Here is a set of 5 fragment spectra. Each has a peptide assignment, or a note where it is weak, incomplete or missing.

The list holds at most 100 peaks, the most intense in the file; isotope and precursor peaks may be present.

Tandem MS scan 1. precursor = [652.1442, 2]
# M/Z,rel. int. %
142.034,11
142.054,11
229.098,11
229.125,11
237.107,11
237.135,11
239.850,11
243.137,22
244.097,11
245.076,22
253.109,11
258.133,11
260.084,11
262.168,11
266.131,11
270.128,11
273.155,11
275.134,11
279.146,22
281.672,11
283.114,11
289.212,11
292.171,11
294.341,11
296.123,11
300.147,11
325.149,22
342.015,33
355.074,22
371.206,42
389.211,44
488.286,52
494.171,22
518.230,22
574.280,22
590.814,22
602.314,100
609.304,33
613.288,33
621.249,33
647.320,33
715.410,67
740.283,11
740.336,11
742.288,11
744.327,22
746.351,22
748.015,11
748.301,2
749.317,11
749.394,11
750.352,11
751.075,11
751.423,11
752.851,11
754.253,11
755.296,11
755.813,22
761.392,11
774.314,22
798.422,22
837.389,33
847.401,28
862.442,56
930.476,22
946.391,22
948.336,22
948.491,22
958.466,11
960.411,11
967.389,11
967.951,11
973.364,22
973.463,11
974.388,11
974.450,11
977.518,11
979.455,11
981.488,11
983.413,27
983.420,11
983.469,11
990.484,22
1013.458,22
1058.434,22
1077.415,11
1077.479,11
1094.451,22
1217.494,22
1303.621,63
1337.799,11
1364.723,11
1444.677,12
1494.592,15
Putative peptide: none found

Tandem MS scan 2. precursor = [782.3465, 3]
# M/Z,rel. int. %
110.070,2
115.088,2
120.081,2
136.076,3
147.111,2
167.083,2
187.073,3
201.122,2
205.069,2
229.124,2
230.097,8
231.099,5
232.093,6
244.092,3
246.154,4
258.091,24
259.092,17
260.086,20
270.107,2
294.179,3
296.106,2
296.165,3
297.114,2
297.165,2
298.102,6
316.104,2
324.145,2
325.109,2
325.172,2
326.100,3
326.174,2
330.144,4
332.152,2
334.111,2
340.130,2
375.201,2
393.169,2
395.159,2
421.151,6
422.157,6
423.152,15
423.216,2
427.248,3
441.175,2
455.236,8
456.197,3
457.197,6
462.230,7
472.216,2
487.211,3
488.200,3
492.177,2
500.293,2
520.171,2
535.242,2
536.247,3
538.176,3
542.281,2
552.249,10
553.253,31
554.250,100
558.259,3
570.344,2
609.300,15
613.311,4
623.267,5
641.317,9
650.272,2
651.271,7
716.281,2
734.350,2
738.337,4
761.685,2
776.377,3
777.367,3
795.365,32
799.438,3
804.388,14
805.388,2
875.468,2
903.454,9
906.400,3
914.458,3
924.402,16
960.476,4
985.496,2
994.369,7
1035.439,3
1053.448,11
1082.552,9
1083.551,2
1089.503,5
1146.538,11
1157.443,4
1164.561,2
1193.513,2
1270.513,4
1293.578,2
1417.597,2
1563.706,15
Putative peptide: not identified

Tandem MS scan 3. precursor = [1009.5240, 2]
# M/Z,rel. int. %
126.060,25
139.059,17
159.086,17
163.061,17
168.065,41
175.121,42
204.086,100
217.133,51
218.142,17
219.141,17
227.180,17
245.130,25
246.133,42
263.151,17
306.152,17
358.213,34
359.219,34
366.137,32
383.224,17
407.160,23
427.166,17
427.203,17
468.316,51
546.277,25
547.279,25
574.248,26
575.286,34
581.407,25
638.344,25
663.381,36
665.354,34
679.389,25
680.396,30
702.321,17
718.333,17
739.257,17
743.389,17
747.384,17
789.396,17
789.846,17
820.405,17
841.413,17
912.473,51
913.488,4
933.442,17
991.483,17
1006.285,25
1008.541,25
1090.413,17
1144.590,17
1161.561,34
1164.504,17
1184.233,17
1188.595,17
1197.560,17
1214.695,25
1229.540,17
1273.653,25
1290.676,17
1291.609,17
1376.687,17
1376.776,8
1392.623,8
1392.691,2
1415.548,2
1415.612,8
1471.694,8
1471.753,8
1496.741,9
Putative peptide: unknown

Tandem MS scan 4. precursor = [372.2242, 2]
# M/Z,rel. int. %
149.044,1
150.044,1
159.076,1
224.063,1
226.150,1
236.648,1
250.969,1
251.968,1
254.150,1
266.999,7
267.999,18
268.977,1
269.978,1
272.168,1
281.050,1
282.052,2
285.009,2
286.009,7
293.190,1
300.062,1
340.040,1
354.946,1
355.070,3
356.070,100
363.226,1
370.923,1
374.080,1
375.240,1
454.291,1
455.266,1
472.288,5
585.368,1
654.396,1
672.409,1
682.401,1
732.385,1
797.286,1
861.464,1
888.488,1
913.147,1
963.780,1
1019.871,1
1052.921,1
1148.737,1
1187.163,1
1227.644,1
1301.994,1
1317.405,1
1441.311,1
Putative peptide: ASLPSIR, probability 60%
Labelled peaks: 159.076 b2; 236.648 y4++; 254.150 b3-H2O; 293.190 y5++; 363.226 prec-H2O++; 375.240 y3; 455.266 y4-NH3; 472.288 y4; 585.368 y5; 654.396 y6-H2O; 672.409 y6

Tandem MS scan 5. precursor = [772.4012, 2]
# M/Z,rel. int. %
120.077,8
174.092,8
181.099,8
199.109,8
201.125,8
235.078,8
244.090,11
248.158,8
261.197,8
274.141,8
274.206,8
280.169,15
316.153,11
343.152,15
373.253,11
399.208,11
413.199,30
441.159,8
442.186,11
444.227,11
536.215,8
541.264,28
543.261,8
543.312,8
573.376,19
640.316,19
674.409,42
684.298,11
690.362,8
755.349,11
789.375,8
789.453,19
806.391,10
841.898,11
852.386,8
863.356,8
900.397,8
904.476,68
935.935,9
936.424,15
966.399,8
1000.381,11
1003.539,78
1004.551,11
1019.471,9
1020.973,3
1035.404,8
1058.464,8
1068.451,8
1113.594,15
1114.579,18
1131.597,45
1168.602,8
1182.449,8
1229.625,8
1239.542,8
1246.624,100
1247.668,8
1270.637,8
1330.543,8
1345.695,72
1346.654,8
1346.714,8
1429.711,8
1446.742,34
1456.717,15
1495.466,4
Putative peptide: no reliable match

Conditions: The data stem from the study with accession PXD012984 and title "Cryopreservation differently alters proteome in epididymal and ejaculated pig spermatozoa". The sample material stems from Sus scrofa domesticus. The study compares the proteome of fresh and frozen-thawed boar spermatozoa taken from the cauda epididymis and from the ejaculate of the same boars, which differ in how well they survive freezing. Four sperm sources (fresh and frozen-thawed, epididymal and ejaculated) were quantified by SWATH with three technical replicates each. Experimental condition: material: spermatozoa. Proteolysis was carried out with trypsin. The instrument was TripleTOF 5600.